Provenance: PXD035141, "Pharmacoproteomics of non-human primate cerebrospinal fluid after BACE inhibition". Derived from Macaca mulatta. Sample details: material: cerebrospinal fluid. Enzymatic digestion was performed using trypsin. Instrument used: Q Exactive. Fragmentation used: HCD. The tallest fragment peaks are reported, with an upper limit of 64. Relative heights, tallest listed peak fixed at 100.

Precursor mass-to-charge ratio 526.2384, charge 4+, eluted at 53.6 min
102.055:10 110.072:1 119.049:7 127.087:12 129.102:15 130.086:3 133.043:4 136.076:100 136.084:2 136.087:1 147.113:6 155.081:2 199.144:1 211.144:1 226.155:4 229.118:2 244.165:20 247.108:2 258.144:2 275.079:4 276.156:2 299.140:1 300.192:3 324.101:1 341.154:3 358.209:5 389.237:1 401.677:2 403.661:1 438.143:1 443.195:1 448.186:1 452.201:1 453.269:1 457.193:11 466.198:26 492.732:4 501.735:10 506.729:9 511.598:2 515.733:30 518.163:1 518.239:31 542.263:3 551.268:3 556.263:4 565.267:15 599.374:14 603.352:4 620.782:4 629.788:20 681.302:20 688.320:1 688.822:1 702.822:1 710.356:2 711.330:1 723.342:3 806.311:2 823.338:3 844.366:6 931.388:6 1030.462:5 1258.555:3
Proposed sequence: EEYRHSEVVEYYC(cam)NPK
Assignment confidence: 0.99
Other contenders: none found
Elemental formula: C92H132N24O31S
Monoisotopic mass: 2100.9211 Da
Share of listed intensity explained: 78%
Backbone bonds with an ion: 10 of 15
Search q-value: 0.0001
Source protein: Complement factor H (CFH, H9H3P6)
Species: Macaca mulatta
Stretches of unproven order: E1-S6
Fragment matches:
a1 102.055
imm. H 110.072
y1-H2O 129.102
y1-NH3 130.086
imm. C(cam) 133.043
imm. Y 136.076
y1 147.113
int(VV) 199.144
y2-H2O 226.155
int(EV) 229.118
y2 244.165
int(C(cam)N) 275.079
int(YC(cam)) 324.101
y5 2+ 341.154
y3 358.209
b6 2+ 401.677
int(YC(cam)N) 438.143
b7-H2O 2+ 457.193
b7 2+ 466.198
b8-H2O 2+ 506.729
b8 2+ 515.733
y4 518.239
b9-H2O 2+ 556.263
b9 2+ 565.267
b10-H2O 2+ 620.782
b10 2+ 629.788
y5 681.302
y6 844.366
b7 931.388
b8 1030.462